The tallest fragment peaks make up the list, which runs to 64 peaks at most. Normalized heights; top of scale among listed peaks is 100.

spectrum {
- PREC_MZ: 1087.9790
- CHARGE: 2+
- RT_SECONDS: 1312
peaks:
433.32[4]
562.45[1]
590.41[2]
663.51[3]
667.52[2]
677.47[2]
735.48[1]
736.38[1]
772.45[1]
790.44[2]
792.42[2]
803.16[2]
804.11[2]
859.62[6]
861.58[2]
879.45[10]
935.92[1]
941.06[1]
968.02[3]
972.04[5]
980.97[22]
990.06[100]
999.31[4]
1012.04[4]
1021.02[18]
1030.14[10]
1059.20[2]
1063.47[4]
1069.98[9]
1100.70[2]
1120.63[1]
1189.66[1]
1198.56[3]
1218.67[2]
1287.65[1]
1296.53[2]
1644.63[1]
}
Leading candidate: (+229.16)-ASTTSLS(+79.97)GS(+79.97)DSETEGK(+229.16) (fairly high, 95%)
Modified residues: a TMT 6/10/11-plex tag on the N-terminus, phosphorylation on S7, phosphorylation on S9 and a TMT 6/10/11-plex tag on K16
Chemical formula: C76[13C]8H143N19[15N]2O41P2
Calculated monoisotopic mass: 2173.9435 Da
Explained intensity: 16%
Bonds covered: 5 of 15
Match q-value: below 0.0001
Neutral mass: 2173.943 Da
Peaks accounted for: y6 (879.45), b7-H3PO4 (859.62), y8-H3PO4 (1063.47), y2 (433.32), b10-H3PO4 (1198.56), y4 (663.51), y9 (1218.67), b6 (790.44), b10 (1296.53), y9-H3PO4 (1120.63), y10-H3PO4 (1287.65), b14-H3PO4 (1644.63)

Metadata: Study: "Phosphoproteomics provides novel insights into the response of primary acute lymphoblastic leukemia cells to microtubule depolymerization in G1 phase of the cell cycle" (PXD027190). The sample analysed here came from Homo sapiens. Sample conditions: strain: ALL-5 primary acute lymphoblastic leukemia cells; material: cells (G1 phase, elutriated); health: acute lymphoblastic leukemia; medium: Iscove's Modified Dulbecco's Medium with supplements; extract: phosphopeptide enriched (TiO2 and Fe-NTA). Cleavage enzyme: trypsin. Which instrument? Orbitrap Fusion Lumos. Fragment masses are of low resolution, good to about 0.5 m/z.